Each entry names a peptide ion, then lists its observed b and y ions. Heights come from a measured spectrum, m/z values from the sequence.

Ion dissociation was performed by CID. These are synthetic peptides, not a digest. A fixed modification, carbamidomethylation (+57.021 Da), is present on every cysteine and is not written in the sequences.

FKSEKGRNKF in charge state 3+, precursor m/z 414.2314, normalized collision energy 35
166.086 2 y1+
276.171 5 b2+
311.177 2 y5++
375.224 10 y6++
408.224 9 y3+
439.746 2 y7++
474.257 11 b8++
483.262 100 y8++
492.245 1 b4+
538.304 11 b9++
547.309 20 y9++
621.347 3 y5+

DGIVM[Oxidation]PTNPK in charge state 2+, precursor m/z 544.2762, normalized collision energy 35
173.056 1 b2+
244.166 16 y2+
278.658 1 y5++
286.140 52 b3+
352.176 2 y6++
358.208 7 y3+
385.208 29 b4+
401.710 64 y7++
458.252 18 y8++
459.256 5 y4+
486.763 7 y9++
532.244 59 b5+
556.309 94 y5+
629.296 1 b6+
703.344 100 y6+
730.344 7 b7+
802.413 94 y7+
844.387 19 b8+
915.497 1 y8+
941.440 4 b9+

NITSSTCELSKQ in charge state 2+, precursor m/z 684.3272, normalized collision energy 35
228.134 19 b2+
275.171 18 y2+
329.182 8 b3+
362.203 25 y3+
416.214 2 b4+
475.287 9 y4+
503.246 2 b5+
570.764 28 y10++
604.294 9 b6+
611.293 16 b11++
627.306 7 y11++
764.324 15 b7+
865.408 15 y7+
893.367 10 b8+
952.440 19 y8+
1006.451 29 b9+
1039.472 41 y9+
1093.483 30 b10+
1140.520 100 y10+
1221.578 62 b11+

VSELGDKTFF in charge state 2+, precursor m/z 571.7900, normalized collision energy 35
166.086 10 y1+
187.108 7 b2+
313.155 30 y2+
316.150 16 b3+
357.676 1 y6++
414.202 4 y3+
415.716 3 b8++
429.234 23 b4+
478.740 7 y8++
486.256 5 b5+
489.251 21 b9++
522.256 6 y9++
542.297 10 y4+
601.283 7 b6+
657.324 15 y5+
714.346 100 y6+
729.378 8 b7+
827.430 35 y7+
830.425 42 b8+
956.472 18 y8+
977.494 59 b9+
1043.504 8 y9+

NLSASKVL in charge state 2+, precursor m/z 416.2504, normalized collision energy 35
132.102 6 y1+
228.134 44 b2+
231.170 4 y2+
301.169 1 b6++
315.166 6 b3+
350.703 4 b7++
359.265 7 y3+
386.203 2 b4+
446.297 6 y4+
473.235 2 b5+
517.334 17 y5+
601.330 5 b6+
604.366 100 y6+
700.399 24 b7+

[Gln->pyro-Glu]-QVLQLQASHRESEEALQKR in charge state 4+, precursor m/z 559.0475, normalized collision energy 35
175.119 1 y1+
272.682 1 y4++
303.214 1 y2+
308.200 10 y5++
324.192 6 b3+
363.856 2 y9+++
372.722 1 y6++
415.890 2 y10+++
431.272 5 y3+
452.250 5 b4+
461.576 4 y11+++
490.587 11 y12+++
514.266 23 y13+++
544.357 2 y4+
545.280 5 y9++
565.334 2 b5+
594.647 100 y15+++
615.394 1 y5+
637.336 14 b11++
675.027 13 y17+++
691.860 1 y11++
693.393 1 b6+
735.376 4 y12++
745.373 3 b13++
764.430 1 b7+
770.895 7 y13++
809.895 13 b14++
834.924 2 y14++
845.413 5 b15++

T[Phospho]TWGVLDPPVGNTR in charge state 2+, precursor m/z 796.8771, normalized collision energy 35
276.167 1 y2+
370.706 2 y7++
390.210 3 y3+
428.220 5 y8++
447.231 16 y4+
469.148 3 b3+
484.762 1 y9++
526.170 3 b4+
534.296 1 y10++
546.299 2 y5+
625.238 8 b5+
643.352 3 y6+
655.846 9 y12++
706.370 18 y13++
738.322 19 b6+
740.405 100 y7+
853.349 13 b7+
855.432 20 y8+
950.402 1 b8+
968.516 21 y9+
1047.455 1 b9+
1067.584 4 y10+
1124.606 6 y11+
1146.523 6 b10+
1310.685 1 y12+

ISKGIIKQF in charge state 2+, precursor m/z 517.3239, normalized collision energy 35
166.086 6 y1+
201.123 11 b2+
294.145 19 y2+
329.218 8 b3+
353.218 1 y6++
370.755 7 b7++
386.240 10 b4+
417.266 100 y7++
422.240 31 y3+
434.784 62 b8++
460.782 71 y8++
499.324 45 b5+
535.324 26 y4+
612.408 37 b6+
648.408 8 y5+
705.429 63 y6+
740.503 50 b7+
833.524 14 y7+
868.561 5 b8+
920.556 9 y8+